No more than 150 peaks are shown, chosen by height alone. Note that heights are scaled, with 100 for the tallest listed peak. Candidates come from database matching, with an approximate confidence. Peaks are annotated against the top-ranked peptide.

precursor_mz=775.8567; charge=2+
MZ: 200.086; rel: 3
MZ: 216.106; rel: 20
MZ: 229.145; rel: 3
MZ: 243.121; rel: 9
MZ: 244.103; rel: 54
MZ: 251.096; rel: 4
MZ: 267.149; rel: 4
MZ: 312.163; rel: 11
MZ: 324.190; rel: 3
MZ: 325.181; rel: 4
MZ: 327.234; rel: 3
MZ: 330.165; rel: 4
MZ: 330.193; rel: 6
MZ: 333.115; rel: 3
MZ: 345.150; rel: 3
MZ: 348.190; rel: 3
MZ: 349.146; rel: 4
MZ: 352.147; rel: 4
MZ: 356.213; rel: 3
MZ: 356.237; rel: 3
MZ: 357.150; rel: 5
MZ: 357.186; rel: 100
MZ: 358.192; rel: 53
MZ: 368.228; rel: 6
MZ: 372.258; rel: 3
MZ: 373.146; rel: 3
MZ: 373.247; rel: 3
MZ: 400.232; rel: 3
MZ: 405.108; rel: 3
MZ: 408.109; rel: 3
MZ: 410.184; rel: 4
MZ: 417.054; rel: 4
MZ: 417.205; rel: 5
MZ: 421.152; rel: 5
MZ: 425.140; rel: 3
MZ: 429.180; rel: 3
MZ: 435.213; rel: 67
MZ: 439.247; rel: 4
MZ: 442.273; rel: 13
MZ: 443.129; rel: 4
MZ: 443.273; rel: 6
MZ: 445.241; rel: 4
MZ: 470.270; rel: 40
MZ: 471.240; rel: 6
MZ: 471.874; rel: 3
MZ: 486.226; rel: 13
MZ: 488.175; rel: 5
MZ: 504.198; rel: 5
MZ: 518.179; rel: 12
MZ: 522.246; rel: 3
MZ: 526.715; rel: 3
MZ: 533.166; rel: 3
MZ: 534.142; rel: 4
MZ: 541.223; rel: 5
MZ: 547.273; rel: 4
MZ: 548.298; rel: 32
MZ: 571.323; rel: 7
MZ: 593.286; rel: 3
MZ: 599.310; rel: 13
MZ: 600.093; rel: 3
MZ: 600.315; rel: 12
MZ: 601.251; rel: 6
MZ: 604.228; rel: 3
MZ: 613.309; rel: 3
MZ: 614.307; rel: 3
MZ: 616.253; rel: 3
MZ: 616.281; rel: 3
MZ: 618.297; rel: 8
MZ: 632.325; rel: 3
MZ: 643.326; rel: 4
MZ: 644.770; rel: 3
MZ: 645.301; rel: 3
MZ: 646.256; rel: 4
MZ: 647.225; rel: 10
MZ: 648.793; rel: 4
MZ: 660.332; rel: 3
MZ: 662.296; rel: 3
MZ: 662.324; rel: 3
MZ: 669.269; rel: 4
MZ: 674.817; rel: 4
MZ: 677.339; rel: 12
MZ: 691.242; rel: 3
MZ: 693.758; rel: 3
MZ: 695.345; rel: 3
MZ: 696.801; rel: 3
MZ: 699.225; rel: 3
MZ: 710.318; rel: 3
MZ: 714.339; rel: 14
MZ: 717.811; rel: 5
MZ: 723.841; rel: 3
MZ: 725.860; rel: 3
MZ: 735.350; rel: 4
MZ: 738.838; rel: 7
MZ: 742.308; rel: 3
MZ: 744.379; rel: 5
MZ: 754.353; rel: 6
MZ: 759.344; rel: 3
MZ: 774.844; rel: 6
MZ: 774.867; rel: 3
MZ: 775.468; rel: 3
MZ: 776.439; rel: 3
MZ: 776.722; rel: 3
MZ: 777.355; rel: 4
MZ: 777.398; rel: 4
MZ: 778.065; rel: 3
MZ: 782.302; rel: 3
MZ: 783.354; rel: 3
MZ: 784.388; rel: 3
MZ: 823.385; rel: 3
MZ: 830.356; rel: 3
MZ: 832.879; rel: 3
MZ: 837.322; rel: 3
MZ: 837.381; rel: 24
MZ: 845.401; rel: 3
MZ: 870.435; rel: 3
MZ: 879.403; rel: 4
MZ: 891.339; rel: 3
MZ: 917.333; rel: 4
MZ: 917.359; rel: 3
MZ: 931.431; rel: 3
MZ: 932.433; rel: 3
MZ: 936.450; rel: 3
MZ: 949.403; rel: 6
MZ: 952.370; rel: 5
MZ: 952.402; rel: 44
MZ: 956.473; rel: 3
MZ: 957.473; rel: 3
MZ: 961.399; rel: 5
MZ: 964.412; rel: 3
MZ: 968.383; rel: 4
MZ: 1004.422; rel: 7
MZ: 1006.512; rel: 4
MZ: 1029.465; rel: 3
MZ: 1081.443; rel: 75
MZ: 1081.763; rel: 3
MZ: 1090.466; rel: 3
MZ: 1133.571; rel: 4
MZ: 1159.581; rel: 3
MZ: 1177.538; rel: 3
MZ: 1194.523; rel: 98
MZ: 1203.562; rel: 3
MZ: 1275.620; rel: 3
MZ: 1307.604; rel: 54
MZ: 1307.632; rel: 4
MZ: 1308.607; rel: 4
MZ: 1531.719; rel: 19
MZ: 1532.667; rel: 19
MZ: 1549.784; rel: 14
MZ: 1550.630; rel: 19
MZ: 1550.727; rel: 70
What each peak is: 348.190 is y3 +NSK, 435.213 is y4 +S, 548.298 is y5 +I, 677.339 is y6 +E, 837.381 is y7 +C[+57.0215], 952.402 is y8 +D, 1081.443 is y9 +E, 541.223 is y9²⁺, 1194.523 is y10 +I, 1307.604 is y11 +I, 244.103 is b2 +GW, 357.186 is b3 +I, 470.270 is b4 +I, 599.310 is b5 +E, 714.339 is b6 +D, 417.205 is y4-H2O, 330.165 is y6-H2O²⁺, 410.184 is y7-H2O²⁺, 645.301 is y11-H2O²⁺, 738.838 is y12-NH3²⁺, 571.323 is a5, 356.213 is internal IIE, 471.240 is internal IIED, 534.142 is internal EDC[+57.0215]E, 358.192 is b3+i, 1308.607 is y11+i
Candidate: GWIIEDC[+57.0215]EISNSK, probability 0.99
PTMs: carbamidomethylation on C7
Molecular formula: C66H103N17O24S
Error: -6.1 ppm
Intensity explained: 53%
Observed mass: 1549.699 Da
Residues the ladder does not order: G1-W2, N11-K13

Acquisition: Digestion enzyme: trypsin.